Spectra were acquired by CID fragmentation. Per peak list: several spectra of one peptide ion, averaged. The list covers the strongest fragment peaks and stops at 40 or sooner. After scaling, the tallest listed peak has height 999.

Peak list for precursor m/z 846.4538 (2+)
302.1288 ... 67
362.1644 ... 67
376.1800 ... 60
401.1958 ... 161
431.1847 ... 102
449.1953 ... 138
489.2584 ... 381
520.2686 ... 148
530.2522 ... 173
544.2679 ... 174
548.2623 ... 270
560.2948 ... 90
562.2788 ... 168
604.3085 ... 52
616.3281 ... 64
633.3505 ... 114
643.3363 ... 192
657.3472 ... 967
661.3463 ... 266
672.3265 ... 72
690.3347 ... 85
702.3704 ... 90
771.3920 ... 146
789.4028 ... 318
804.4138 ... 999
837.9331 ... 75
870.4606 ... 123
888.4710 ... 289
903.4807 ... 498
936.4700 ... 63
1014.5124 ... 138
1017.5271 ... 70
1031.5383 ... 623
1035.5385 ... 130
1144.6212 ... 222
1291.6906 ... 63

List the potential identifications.
VSVDFIQVFPAPTSGK 99%

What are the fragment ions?
| m/z | ion |
|---|---|
| 489.2584 | y5 |
| 560.2948 | y6 |
| 657.3472 | y7 |
| 804.4138 | y8 |
| 903.4807 | y9 |
| 1031.5383 | y10 |
| 1144.6212 | y11 |
| 1291.6906 | y12 |
| 401.1958 | b4 |
| 548.2623 | b5 |
| 661.3463 | b6 |
| 789.4028 | b7 |
| 888.4710 | b8 |
| 1035.5385 | b9 |
| 1014.5124 | y10-NH3 |
| 530.2522 | b5-H2O |
| 643.3363 | b6-H2O |
| 771.3920 | b7-H2O |
| 870.4606 | b8-H2O |
| 1017.5271 | b9-H2O |
| 520.2686 | a5 |
| 633.3505 | a6 |
| 837.9331 | precursor-NH3²⁺ |
| 302.1288 | SVD internal |
| 362.1644 | VDF internal |
| 376.1800 | DFI internal |
| 449.1953 | SVDF internal |

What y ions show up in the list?
y5, y6, y7, y8, y9, y10, y11 and y12.

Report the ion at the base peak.
Peak m/z 804.4138 -> y8: the last 8 residues (FPAPTSGK), charge 1+.